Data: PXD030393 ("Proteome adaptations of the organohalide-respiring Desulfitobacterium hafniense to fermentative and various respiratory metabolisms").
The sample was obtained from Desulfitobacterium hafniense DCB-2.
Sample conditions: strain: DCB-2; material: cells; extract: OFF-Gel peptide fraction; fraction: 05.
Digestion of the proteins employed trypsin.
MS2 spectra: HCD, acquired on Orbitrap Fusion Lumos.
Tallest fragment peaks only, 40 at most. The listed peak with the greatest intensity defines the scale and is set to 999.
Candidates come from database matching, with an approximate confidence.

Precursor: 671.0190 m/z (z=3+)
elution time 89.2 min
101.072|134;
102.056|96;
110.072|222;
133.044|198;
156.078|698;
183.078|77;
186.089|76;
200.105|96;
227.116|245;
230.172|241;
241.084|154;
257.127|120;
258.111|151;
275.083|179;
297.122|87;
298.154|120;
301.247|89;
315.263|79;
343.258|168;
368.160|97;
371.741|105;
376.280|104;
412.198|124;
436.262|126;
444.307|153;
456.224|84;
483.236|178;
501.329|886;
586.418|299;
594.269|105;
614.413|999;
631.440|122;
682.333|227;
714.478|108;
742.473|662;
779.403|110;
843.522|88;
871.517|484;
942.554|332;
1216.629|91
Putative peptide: (tmt)-LTGLQEAC(cam)NLAQANAAH
Assignment confidence: confident
Modifications: a TMT 6/10/11-plex tag on the N-terminus and carbamidomethylation on C8 | Elemental formula: C81[13C]4H140N25[15N]O28S | Bonds covered: 14 of 16 | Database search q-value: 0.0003 | Cleavage: one end was not made by the enzyme | Stretches of unproven order: C8-N9, A11-Q12
Fragment annotation:
101.072 → imm Q
102.056 → imm E
110.072 → imm H
133.044 → imm C(cam)
156.078 → y1
186.089 → int AN
200.105 → int AQ
227.116 → y2
230.172 → tag ion
257.127 → int ANA
258.111 → int QE
275.083 → int C(cam)N
298.154 → y3
315.263 → a1
343.258 → b1
412.198 → y4
444.307 → b2
483.236 → y5
501.329 → b3
586.418 → a4
594.269 → y6-NH3
614.413 → b4
682.333 → y7
714.478 → a5
742.473 → b5
843.522 → a6
871.517 → b6
942.554 → b7
1216.629 → b9